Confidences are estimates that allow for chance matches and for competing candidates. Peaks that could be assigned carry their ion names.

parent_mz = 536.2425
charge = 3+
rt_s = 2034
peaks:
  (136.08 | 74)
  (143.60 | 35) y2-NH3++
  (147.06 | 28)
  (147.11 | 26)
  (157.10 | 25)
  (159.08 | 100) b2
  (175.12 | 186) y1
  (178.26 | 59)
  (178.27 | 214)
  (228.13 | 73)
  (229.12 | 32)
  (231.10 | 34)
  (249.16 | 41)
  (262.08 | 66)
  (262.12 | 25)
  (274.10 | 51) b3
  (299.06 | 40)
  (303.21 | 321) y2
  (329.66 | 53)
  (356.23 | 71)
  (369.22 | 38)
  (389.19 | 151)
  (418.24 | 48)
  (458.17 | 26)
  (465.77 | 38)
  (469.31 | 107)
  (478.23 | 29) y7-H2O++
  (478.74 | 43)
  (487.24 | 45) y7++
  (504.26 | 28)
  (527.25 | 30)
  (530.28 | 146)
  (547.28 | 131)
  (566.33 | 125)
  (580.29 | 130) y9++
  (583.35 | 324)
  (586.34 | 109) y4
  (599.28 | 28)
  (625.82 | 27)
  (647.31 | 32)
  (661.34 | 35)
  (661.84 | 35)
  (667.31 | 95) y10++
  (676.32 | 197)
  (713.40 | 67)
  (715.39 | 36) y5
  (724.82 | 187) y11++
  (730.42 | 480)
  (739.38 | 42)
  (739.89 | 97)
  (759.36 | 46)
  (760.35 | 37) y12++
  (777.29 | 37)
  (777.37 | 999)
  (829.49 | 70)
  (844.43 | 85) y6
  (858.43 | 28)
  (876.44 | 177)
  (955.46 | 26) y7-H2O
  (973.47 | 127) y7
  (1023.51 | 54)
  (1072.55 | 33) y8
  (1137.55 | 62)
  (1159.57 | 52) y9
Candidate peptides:
  SADC[+71.0371]SVEEEPWKR (confidence 90%)
Mods: propionamide on C4
Formula: C67H103N19O25S
Explained intensity: 27%
Stretches of unproven order: P10-W11

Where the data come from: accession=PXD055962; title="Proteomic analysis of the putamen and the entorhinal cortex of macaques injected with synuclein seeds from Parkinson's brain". Putamen and entorhinal cortex patches lysed in RIPA; 5 µg protein short SDS-PAGE, in-gel trypsin digestion, peptide extraction; label-free LC-MS/MS on Orbitrap Fusion Lumos. Sample conditions: organism: Papio (baboon). The sample was digested using trypsin. Mass spectrometer: Orbitrap Fusion Lumos. Fragmentation method: HCD.